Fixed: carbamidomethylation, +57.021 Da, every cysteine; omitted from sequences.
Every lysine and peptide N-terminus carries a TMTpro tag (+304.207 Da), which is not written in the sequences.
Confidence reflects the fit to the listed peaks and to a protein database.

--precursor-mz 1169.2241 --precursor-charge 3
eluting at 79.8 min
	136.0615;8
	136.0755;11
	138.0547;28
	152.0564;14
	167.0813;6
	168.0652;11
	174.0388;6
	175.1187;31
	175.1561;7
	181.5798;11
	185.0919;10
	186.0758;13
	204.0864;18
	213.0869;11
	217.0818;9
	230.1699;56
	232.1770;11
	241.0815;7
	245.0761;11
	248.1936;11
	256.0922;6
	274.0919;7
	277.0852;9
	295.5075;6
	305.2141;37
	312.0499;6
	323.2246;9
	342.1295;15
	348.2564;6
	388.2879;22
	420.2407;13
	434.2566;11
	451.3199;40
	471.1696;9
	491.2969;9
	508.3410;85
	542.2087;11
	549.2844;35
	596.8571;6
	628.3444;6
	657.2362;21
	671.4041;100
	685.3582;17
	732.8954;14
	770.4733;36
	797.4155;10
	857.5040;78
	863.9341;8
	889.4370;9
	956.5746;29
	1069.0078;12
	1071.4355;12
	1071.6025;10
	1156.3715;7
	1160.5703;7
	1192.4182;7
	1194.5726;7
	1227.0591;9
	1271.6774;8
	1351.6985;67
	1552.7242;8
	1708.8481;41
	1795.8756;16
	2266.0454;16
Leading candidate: EDKADSDLEDS[Phospho]PEDEADVSVYGK
Match confidence: uncertain
Other possibilities: EDKADS[Phospho]DLEDSPEDEADVSVYGK [uncertain]
Protein match: Kinesin-like protein KIF20A (Kif20a, P97329); Species: Mus musculus; Precursor neutral mass: 3504.650 Da
Peak identities for the leading candidate: {"y1+": 451.3199, "y2+": 508.3410, "y3+": 671.4041, "y4+": 770.4733, "y5+": 857.5040, "y6+": 956.5746, "y7+": 1071.6025, "y9+": 1271.6774, "b1+": 434.2566, "b2+": 549.2844, "b3++": 491.2969, "b7++": 685.3582, "b10++": 863.9341, "b7-H2O+": 1351.6985, "b8-H2O++": 732.8954, "b9-H2O++": 797.4155, "b10-H2O+": 1708.8481, "b11-H3PO4+": 1795.8756, "b14-H3PO4++": 1069.0078, "b15-H3PO4+": 2266.0454, "int(ED-CO)": 217.0818, "int(ED)": 245.0761, "int(PED)": 342.1295, "int(PEDE)": 471.1696, "int(PEDEA)": 542.2087, "int(PEDEAD)": 657.2362, "immonium Y": 136.0755, "tag ion": 305.2141}

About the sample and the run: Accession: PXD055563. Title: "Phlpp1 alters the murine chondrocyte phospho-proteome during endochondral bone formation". The biological source of the sample is Mus musculus. Digestion: trypsin. These spectra were measured on Orbitrap Fusion Lumos.